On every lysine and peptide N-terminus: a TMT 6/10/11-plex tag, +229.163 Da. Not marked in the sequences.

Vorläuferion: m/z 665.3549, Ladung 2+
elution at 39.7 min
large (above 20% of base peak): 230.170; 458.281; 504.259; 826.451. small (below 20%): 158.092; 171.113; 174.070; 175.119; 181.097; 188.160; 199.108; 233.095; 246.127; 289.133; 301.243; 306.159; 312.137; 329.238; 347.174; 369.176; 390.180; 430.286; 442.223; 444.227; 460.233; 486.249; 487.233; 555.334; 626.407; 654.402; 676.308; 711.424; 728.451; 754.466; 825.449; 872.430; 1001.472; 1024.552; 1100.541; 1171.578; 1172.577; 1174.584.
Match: VEPVGDPTMR [99%]
Modified residues: only the fixed ones; Theoretical neutral mass: 1328.6961 Da; Explained intensity: 90%; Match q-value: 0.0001; Observed mass: 1328.695 Da; Stretches of unproven order: P7-T8
Marked peaks:
- 158.092: y1-NH3
- 171.113: internal PT-CO
- 175.119: y1
- 181.097: internal PT-H2O
- 199.108: internal PT
- 230.170: whole tag
- 233.095: internal TM
- 289.133: y2-NH3
- 301.243: a1
- 306.159: y2
- 329.238: b1
- 369.176: internal PVGD
- 390.180: y3-NH3
- 430.286: a2
- 458.281: b2
- 486.249: y4-H2O
- 487.233: y4-NH3
- 504.259: y4
- 555.334: b3
- 626.407: a4
- 654.402: b4
- 676.308: y6
- 711.424: b5
- 826.451: b6
- 872.430: y8
- 1001.472: y9
- 1024.552: b8

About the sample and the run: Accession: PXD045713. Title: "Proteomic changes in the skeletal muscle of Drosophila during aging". organism=Drosophila melanogaster. Conditions of this sample: run type: fraction series; strain: w1118; material: thorax (skeletal muscle), male; mixed conditions: age 1 week and 8 weeks; fraction: 6. Digest: trypsin. MS/MS on Orbitrap Fusion, fragmentation by HCD.